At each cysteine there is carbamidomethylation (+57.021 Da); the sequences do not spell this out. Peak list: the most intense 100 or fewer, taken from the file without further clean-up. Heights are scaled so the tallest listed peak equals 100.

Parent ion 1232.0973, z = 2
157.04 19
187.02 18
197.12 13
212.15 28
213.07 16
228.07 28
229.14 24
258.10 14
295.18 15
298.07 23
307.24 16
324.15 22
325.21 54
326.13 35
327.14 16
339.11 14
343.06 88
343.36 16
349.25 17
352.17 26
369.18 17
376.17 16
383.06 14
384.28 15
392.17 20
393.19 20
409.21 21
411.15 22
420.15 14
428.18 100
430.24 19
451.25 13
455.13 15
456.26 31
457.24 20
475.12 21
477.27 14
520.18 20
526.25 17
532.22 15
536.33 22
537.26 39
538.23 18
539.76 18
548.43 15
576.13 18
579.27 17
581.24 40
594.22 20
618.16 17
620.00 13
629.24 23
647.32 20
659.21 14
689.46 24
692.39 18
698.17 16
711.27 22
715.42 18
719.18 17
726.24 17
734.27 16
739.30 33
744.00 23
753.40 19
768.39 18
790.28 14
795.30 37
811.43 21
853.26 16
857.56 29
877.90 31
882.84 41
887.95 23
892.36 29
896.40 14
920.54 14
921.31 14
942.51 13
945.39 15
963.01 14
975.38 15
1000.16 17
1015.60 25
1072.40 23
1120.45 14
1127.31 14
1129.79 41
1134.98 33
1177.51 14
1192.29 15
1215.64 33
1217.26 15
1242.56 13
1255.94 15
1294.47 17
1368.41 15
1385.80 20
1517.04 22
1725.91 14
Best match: MPNIPVTIFANQEVNEQEFDK
Estimated probability: 0.90
PTMs: none
Chemical formula: C109H167N27O36S
Mass error: +0.5 ppm
Intensity explained: 21%
Bond coverage: 5 of 20
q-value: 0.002
Protein's organism: Trichodesmium erythraeum
Precursor neutral mass: 2462.180 Da
Annotation: 409.21 -> y3 +FDK, 795.30 -> y6 +EQE, 343.06 -> b3 +MPN, 456.26 -> b4 +I, 753.40 -> b7 +PVT, 392.17 -> y3-17, 520.18 -> y4-18, 892.36 -> y7-17, 1120.45 -> y9-17, 325.21 -> b3-18, 536.33 -> b5-17, 428.18 -> a4

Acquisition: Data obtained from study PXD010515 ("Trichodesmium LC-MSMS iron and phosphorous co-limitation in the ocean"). The analysed material came from Trichodesmium erythraeum IMS101. The sample: strain: IMS101. The digesting enzyme was trypsin. Mass spectrometer: Orbitrap Fusion. Fragment masses are of low resolution, good to about 0.5 m/z.